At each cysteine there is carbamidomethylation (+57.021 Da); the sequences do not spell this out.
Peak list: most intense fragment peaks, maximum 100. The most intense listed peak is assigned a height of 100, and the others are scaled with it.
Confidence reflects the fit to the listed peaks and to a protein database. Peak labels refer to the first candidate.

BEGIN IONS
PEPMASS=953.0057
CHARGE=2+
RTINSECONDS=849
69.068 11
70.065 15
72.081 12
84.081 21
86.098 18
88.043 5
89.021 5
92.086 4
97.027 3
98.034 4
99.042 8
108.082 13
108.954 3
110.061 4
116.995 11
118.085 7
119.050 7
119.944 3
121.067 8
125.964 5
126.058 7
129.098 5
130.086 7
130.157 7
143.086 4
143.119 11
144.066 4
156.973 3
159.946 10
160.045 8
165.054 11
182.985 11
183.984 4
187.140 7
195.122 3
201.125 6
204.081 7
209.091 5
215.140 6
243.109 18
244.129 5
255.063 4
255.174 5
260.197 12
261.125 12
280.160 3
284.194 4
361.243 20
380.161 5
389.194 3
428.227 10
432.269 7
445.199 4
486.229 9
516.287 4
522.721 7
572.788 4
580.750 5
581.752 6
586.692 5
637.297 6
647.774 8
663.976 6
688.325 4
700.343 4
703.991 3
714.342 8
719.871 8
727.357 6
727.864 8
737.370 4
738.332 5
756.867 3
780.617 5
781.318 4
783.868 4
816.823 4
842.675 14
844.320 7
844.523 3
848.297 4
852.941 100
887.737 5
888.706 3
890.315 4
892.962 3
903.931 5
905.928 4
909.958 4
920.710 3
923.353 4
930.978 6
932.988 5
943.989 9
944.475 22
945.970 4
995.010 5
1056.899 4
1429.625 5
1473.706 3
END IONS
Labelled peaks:
imm(P) 70.065
imm(V) 72.081
imm(K-NH3) 84.081
imm(L/I) 86.098
y(1)-NH3 130.086
b(2) 201.125
y(2) 260.197
b(3)-H2O 280.160
y(3) 361.243
int PGPH 389.194
b(14)++ 737.370
y(16)++ 852.941
p-H2O++ 943.989
p-NH3++ 944.475
b(14) 1473.706
Matches: {"VTPPGPHCGQTEVIATLK": 0.60}

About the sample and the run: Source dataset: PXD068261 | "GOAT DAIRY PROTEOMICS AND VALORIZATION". In terms of species, the sample is from Capra hircus. Whey obtained by ultracentrifugation, 30 kDa ultrafiltration, reduction, alkylation, tryptic digestion with ProteaseMAX; reversed-phase peptide mapping column, 0-40% acetonitrile gradient, positive-mode auto MS/MS on Q-TOF. Experimental condition: strain: Murciano-Granadina; material: mature milk whey; time: full lactation; method: reversed-phase LC-MS/MS, positive mode, Q-TOF. Protease: trypsin.